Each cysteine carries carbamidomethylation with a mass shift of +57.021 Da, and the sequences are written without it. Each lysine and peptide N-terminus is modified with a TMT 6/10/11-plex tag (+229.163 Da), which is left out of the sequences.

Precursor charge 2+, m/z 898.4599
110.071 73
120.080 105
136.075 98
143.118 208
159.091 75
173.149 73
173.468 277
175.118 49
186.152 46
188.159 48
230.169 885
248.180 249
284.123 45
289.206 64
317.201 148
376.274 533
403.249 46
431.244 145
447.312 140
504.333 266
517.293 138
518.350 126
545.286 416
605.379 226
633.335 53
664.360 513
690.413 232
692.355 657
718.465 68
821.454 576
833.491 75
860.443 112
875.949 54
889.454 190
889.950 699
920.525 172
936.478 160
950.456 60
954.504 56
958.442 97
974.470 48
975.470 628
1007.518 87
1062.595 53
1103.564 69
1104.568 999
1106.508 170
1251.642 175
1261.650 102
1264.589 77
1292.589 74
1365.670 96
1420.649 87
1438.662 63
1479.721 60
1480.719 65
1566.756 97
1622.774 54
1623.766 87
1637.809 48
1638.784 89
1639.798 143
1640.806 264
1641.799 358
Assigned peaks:
ion	m/z
y1	376.274
y2	504.333
y3	690.413
y4	821.454
y5	936.478
y6	1007.518
y7	1104.568
y8	1251.642
y9	1365.670
y10	1479.721
b1	317.201
b2	431.244
b3	545.286
b4	692.355
b6	860.443
b7	975.470
b8	1106.508
b9	1292.589
b10	1420.649
b7-NH3	958.442
a1	289.206
a2	403.249
a3	517.293
a4	664.360
a9	1264.589
precursor-H2O 2+	889.454
precursor-NH3 2+	889.950
int. PAD	284.123
imm(F)	120.080
imm(W)	159.091
cleaved tag	230.169
y10 isotope	1480.719
Plausible peptides:
- SNNFPADMWQK (secure, 99%)
Modifications: only the fixed ones; Formula: C75[13C]8H124N18[15N]2O22S; Theoretical neutral mass: 1794.9129 Da; Mass error: -4.3 ppm; Protein: Isovaleryl-CoA dehydrogenase-like protein (CTHT_0013310, G0S1E5); Residues: 83-93; Measured neutral mass: 1794.905 Da; Order taken from the database: none

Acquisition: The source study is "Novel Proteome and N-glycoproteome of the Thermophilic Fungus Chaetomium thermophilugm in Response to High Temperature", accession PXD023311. The specimen is from Thermochaetoides thermophila. The proteins were cleaved with trypsin. How were the spectra acquired? On Q Exactive Plus, using HCD.